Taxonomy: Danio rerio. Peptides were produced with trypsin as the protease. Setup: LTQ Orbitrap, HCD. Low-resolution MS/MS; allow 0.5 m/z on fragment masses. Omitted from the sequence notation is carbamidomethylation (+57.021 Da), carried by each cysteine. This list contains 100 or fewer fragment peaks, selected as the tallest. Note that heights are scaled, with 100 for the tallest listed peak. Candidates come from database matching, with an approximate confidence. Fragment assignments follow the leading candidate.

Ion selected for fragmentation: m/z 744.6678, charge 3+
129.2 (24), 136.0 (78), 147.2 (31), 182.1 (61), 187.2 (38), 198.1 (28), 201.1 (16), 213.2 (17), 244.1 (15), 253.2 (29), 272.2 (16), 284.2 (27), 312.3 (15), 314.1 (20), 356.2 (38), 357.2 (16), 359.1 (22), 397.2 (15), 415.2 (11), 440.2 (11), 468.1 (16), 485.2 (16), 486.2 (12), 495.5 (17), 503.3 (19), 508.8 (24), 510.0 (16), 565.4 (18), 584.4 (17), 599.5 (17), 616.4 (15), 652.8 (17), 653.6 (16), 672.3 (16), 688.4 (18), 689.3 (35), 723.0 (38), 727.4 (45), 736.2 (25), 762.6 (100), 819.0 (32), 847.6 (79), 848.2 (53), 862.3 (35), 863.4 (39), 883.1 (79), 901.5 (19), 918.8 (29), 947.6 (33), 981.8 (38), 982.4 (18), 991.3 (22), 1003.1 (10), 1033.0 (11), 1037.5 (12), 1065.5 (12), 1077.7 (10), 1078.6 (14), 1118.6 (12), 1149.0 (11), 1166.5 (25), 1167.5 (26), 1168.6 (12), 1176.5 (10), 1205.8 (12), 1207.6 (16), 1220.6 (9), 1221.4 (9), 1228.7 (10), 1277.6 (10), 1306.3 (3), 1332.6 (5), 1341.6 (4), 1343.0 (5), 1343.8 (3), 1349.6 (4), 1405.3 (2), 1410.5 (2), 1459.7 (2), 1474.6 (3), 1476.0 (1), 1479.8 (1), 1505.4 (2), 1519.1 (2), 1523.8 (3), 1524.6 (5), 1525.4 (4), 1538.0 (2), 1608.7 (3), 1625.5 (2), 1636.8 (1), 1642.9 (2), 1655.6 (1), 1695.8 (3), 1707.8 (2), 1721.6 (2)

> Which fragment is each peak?
762.6 -> b12++ | 847.6 -> b14++ | 883.1 -> b15++ | 136.0 -> immonium Y | 182.1 -> y1 | 981.8 -> b18-H2O++ | 356.2 -> b3 | 689.3 -> b11++ | 819.0 -> b13++ | 253.2 -> y2 | 918.8 -> b16++ | 1167.5 -> y12 | 1166.5 -> b9 | 508.8 -> b12+++ | 565.4 -> b14+++ | 652.8 -> y13++ | 672.3 -> y18+++ | 468.1 -> y5 | 201.1 -> b2-H2O | 244.1 -> b4++ | 397.2 -> y4 | 1065.5 -> b8 | 1168.6 -> y12 13C | 1523.8 -> b12 | 1608.7 -> a13 | 1636.8 -> b13

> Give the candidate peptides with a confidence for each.
* AFHMDYYHTPLM[Oxidation]IGAAGSAY (confidence 95%)